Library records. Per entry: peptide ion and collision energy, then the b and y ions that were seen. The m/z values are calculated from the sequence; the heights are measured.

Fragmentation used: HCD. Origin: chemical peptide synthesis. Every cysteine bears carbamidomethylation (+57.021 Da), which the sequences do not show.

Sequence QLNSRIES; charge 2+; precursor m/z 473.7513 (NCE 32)
106.050[0.15] = y1
235.092[0.02] = y2
242.150[0.04] = b2
421.230[0.14] = b7^2
504.278[0.08] = y4
591.310[0.28] = y5
599.326[0.02] = b5
705.353[1.00] = y6
818.437[0.17] = y7

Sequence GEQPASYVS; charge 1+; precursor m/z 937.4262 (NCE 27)
187.071[0.08] = b2
205.118[0.03] = y2
315.130[0.31] = b3
412.183[0.08] = b4
455.214[0.04] = y4
483.220[0.14] = b5
570.252[0.20] = b6
623.304[1.00] = y6
733.315[0.45] = b7
751.362[0.08] = y7
832.384[0.39] = b8

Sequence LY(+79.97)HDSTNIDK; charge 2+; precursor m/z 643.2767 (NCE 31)
147.113[0.47] = y1
262.140[0.82] = y2
357.121[0.39] = b2
375.224[0.14] = y3
456.168[0.04] = b7^2
465.220[1.00] = y8^2
489.267[0.09] = y4
494.180[0.28] = b3
512.710[0.03] = b8^2
570.224[0.05] = b9^2
586.735[0.73] = y9^2
590.314[0.08] = y5
609.207[0.32] = b4
677.346[0.32] = y6
696.239[0.10] = b5
792.373[0.49] = y7
797.287[0.08] = b6
911.329[0.51] = b7
929.432[0.59] = y8
1024.414[0.30] = b8
1139.441[0.32] = b9
1172.462[0.05] = y9

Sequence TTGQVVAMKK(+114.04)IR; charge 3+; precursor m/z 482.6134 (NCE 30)
175.119[0.04] = y1
203.103[0.16] = b2
288.203[0.04] = y2
329.722[0.02] = y4^2
395.242[0.05] = y5^2
430.760[0.10] = y6^2
480.295[0.23] = y7^2
529.829[0.21] = y8^2
530.341[0.22] = y3
586.320[0.02] = b6
593.858[0.08] = y9^2
622.369[1.00] = y10^2
657.357[0.03] = b7
658.436[0.13] = y4
672.893[0.28] = y11^2
789.476[0.14] = y5
860.513[0.30] = y6
959.582[0.21] = y7
1058.650[0.06] = y8

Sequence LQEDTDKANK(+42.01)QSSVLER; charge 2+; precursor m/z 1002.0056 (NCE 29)
175.119[0.54] = y1
242.150[0.65] = b2
304.162[0.24] = y2
371.193[0.08] = b3
417.246[0.35] = y3
486.219[0.17] = b4
516.314[0.07] = y4
603.346[0.27] = y5
651.362[0.42] = y11^2
690.378[0.52] = y6
702.294[0.26] = b6
708.876[0.05] = y12^2
759.400[0.42] = y13^2
816.913[0.27] = y14^2
818.437[0.46] = y7
830.389[0.09] = b7
881.434[0.60] = y15^2
901.426[0.27] = b8
945.464[0.18] = y16^2
988.542[0.39] = y8
1015.469[0.09] = b9
1102.585[0.92] = y9
1173.622[1.00] = y10
1185.575[0.07] = b10
1301.717[0.38] = y11
1416.744[0.29] = y12

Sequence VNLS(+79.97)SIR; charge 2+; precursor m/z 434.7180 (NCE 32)
175.119[0.58] = y1
214.119[1.00] = b2
288.203[0.47] = y2
327.203[0.03] = b3
328.162[0.03] = y5^2
375.235[0.07] = y3
542.233[0.17] = y4
769.360[0.24] = y6